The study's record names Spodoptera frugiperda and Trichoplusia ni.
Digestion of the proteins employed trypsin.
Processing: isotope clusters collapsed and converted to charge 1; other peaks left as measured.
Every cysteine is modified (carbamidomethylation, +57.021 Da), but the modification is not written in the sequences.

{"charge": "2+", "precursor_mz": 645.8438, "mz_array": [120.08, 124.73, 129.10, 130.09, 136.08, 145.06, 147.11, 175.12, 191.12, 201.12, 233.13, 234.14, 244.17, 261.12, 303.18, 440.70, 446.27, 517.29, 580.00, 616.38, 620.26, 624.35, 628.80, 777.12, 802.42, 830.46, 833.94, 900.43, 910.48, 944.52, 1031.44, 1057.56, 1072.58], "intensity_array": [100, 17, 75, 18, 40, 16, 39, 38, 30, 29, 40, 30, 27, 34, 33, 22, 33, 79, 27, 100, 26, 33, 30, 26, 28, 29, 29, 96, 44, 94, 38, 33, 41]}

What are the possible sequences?
AFQNDVGISALR
Posterior probability: 0.99

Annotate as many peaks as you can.
175.12 y1 +R
446.27 y4 +SAL
616.38 y6 +GI
830.46 y8 +DV
944.52 y9 +N
1072.58 y10 +Q
191.12 a2
120.08 imm F

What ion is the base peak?
m/z 120.08 is labelled imm F, which refers to the immonium ion of phenylalanine.